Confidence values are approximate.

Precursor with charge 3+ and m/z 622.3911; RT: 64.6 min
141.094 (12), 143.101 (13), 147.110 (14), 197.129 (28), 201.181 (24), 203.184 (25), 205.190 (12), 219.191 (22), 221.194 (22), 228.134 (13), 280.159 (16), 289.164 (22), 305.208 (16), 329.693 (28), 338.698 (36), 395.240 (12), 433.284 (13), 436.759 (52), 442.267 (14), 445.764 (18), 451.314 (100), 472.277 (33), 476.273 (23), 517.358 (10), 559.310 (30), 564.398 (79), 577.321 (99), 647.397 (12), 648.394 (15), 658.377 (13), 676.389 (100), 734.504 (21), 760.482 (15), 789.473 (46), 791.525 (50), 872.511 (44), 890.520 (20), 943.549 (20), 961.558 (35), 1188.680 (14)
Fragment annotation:
| m/z | ion |
|---|---|
| 451.314 | y1 |
| 564.398 | y2 |
| 734.504 | y4 |
| 791.525 | y5 |
| 476.273 | b2 |
| 577.321 | b3 |
| 676.389 | b4 |
| 789.473 | b5 |
| 890.520 | b6 |
| 961.558 | b7 |
| 1188.680 | b10 |
| 559.310 | b3-H2O |
| 658.377 | b4-H2O |
| 872.511 | b6-H2O |
| 943.549 | b7-H2O |
| 648.394 | a4 |
| 228.134 | internal LGG |
Candidate peptides:
  [iTRAQ8plex]-GNTVLTALGGILK[iTRAQ8plex] [99%]
Calculated monoisotopic mass: 1864.1607 Da | Intensity explained: 61% | Bond coverage: 11 of 12 | Neutral mass: 1864.151 Da

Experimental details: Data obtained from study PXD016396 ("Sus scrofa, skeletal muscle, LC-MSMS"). Organism(s): Sus scrofa domesticus. The peptides come from proteins digested with trypsin. Fragmentation by HCD; spectra measured on Orbitrap Fusion.